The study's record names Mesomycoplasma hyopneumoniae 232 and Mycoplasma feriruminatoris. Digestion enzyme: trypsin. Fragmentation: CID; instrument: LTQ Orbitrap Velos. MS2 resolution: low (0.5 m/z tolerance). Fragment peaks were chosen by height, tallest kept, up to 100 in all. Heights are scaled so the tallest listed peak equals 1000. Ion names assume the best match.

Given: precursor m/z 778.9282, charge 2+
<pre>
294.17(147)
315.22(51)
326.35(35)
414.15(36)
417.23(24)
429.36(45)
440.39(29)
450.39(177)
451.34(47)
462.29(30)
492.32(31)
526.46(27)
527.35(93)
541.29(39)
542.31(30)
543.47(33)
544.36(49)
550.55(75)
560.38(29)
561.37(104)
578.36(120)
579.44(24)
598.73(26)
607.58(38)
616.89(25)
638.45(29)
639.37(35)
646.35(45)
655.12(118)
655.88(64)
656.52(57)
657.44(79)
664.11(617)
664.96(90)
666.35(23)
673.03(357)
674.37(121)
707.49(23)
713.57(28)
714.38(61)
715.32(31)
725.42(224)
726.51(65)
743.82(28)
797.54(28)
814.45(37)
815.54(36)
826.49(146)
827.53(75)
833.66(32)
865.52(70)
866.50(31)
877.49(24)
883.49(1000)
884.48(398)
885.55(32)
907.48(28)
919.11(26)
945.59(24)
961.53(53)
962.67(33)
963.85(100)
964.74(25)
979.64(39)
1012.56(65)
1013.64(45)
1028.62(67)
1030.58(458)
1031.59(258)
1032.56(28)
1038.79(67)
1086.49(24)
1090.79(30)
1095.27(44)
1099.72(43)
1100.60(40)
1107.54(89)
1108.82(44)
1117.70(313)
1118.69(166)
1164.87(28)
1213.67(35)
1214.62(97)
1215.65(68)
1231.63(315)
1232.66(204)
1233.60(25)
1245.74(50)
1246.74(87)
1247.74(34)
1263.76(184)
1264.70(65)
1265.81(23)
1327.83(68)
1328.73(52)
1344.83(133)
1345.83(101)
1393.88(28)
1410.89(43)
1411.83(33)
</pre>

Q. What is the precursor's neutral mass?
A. 1555.842 Da, obtained as 2 × (m/z − 1.00728).

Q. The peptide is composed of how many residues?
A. Number of residues: 14.

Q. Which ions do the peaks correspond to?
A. 294.17 y2 +FK, 450.39 y4 +GV, 578.36 y5 +Q, 725.42 y6 +F, 826.49 y7 +T, 883.49 y8 +G, 1030.58 y9 +F, 1117.70 y10 +S, 1231.63 y11 +N, 1344.83 y12 +I, 673.03 y12^2+, 326.35 b3 +LVI, 440.39 b4 +N, 527.35 b5 +S, 674.37 b6 +F, 979.64 b9 +GTF, 1107.54 b10 +Q, 1263.76 b12 +GV, 1410.89 b13 +F, 560.38 y5-H2O, 561.37 y5-NH3, 707.49 y6-H2O, 865.52 y8-H2O, 1012.56 y9-H2O, 1213.67 y11-H2O, 1214.62 y11-NH3, 664.11 y12-H2O^2+, 657.44 b6-NH3, 714.38 b7-NH3, 814.45 b8-H2O, 961.53 b9-H2O, 1245.74 b12-H2O, 1246.74 b12-NH3, 646.35 a6, 451.34 y4 isotope, 579.44 y5 isotope, 715.32 b7-NH3 isotope, 726.51 y6 isotope, 827.53 y7 isotope, 884.48 y8 isotope, 1031.59 y9 isotope, 1118.69 y10 isotope, 1215.65 y11-NH3 isotope, 1232.66 y11 isotope, 1247.74 b12-NH3 isotope, 1264.70 b12 isotope, 1345.83 y12 isotope, 1411.83 b13 isotope

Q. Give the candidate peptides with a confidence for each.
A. LVINSFGTFQGVFK, 99%

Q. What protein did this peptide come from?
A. Viral histone-like protein (mhp077, Q601X4, Mesomycoplasma hyopneumoniae), residues 48 to 61.

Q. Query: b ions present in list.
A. b3, b4, b5, b6, b9, b10, b12 and b13.

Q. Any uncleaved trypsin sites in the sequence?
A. Missed sites: 0.